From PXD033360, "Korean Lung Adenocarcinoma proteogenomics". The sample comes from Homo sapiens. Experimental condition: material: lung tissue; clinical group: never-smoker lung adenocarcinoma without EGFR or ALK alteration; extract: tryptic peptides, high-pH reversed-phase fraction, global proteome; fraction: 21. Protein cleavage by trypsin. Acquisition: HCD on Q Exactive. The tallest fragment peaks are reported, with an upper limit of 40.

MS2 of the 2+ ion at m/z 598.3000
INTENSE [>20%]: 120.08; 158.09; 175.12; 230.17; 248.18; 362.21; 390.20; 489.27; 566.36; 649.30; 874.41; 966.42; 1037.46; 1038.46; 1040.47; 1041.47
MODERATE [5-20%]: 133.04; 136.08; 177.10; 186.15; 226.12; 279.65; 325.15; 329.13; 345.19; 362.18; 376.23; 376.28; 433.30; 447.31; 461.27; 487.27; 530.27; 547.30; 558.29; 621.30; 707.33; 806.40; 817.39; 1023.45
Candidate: (+229.16)-C(+57.02)VC(+57.02)PAGFR
Conf.: very strong
Also possible: none close
Mods: a TMT 6/10/11-plex tag on the N-terminus, carbamidomethylation on C1 and carbamidomethylation on C3
Molecular formula: C48[13C]4H83N14[15N]O13S2
Error: +1.1 ppm
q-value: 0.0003
Species: Homo sapiens
Neutral mass: 1194.585 Da
Order taken from the database: P4-A5
Marked peaks:
m/z 230.17: whole tag
m/z 649.30: b3
m/z 175.12: y1
m/z 390.20: b1
m/z 489.27: b2
m/z 120.08: imm F
m/z 874.41: b6
m/z 362.21: a1
m/z 158.09: y1-17
m/z 707.33: y6
m/z 817.39: b5
m/z 530.27: y5-17
m/z 547.30: y5
m/z 806.40: y7
m/z 621.30: a3
m/z 329.13: internal C(+57.02)PA
m/z 226.12: internal PAG
m/z 461.27: a2
m/z 133.04: imm C(cam)
m/z 362.18: y3-17